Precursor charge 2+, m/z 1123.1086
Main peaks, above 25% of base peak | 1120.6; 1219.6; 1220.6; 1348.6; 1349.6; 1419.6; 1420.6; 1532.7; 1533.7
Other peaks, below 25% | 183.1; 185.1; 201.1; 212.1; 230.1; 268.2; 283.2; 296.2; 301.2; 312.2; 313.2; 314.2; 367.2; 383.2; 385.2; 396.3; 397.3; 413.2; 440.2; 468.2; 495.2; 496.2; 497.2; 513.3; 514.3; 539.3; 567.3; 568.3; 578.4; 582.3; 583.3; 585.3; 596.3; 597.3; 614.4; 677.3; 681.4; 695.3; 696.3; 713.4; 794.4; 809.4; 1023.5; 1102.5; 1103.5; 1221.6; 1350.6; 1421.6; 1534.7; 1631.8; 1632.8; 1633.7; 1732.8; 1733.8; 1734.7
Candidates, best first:
1. EALAQTVLAEVPTQLVSYFR(+10.01) 0.99
Modified residues: a heavy SILAC label on R20; Chemical formula: C96[13C]6H163N21[15N]4O31; Theoretical neutral mass: 2244.2030 Da; Share of listed intensity explained: 77%; Species: Homo sapiens; Measured neutral mass: 2244.203 Da; Residues the ladder does not order: E1-A2, T13-Q14, S17-F19
Assignments:
185.1: y1
582.3: y4
681.4: y5
794.4: y6
1023.5: y8
1120.6: y9
1219.6: y10
1348.6: y11
1419.6: y12
1532.7: y13
1631.8: y14
1732.8: y15
201.1: b2
314.2: b3
385.2: b4
513.3: b5
614.4: b6
713.4: b7
1102.5: y9-18
1103.5: y9-17
183.1: b2-18
296.2: b3-18
367.2: b4-18
496.2: b5-17
596.3: b6-18
695.3: b7-18
809.4: b8-17
1733.8: b17-17
495.2: y3 or b5-18
497.2: b5-17 M+1
583.3: y4 M+1
1220.6: y10 M+1
1349.6: y11 M+1
1420.6: y12 M+1
1533.7: y13 M+1
1632.8: y14 M+1
1734.7: b17-17 M+1

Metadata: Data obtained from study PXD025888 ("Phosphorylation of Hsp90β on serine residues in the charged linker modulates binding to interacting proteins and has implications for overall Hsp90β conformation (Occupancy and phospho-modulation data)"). Species: Homo sapiens. Acquisition instrument: Orbitrap Fusion. Fragments were measured at unit resolution, so match them within 0.5 m/z.